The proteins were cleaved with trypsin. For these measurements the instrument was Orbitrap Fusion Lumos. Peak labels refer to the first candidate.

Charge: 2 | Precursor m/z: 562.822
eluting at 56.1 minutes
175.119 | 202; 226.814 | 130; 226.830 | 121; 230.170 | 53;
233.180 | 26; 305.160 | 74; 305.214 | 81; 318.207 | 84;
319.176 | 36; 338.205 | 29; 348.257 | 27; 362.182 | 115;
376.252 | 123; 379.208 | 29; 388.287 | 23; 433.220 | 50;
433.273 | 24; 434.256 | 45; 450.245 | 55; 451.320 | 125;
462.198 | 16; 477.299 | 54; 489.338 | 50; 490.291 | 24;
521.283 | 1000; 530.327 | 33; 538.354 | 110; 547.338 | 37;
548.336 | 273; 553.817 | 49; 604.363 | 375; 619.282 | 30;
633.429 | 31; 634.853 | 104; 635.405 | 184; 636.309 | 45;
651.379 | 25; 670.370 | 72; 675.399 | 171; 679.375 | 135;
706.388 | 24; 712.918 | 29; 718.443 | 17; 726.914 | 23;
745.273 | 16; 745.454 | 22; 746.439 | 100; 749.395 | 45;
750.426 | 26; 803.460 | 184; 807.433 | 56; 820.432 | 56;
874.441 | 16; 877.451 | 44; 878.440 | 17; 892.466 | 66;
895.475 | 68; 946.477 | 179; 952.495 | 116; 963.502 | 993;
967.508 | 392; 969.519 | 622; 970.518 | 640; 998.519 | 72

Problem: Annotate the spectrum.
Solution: y(1) at 175.119; y(3) at 379.208; y(4) at 450.245; y(5) at 521.283; y(6) at 636.309; y(7) at 749.395; b(1) at 376.252; b(2) at 489.338; b(3) at 604.363; b(4) at 675.399; b(5) at 746.439; b(6) at 803.460; y(2)-NH3 at 305.160; y(3)-NH3 at 362.182; y(4)-NH3 at 433.220; y(6)-NH3 at 619.282; a(1) at 348.257; a(5) at 718.443; precursor-H2O^2 at 553.817; intact tag at 305.214

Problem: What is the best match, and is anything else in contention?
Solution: (tmtpro)-ALN(deam)AAGFR (99%)

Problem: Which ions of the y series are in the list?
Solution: y1, y3, y4, y5, y6 and y7.

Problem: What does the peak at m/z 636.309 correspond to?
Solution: m/z 636.309 = y(6); the last 6 residues (NAAGFR), charge 1+.

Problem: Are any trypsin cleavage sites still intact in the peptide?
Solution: Count: 0.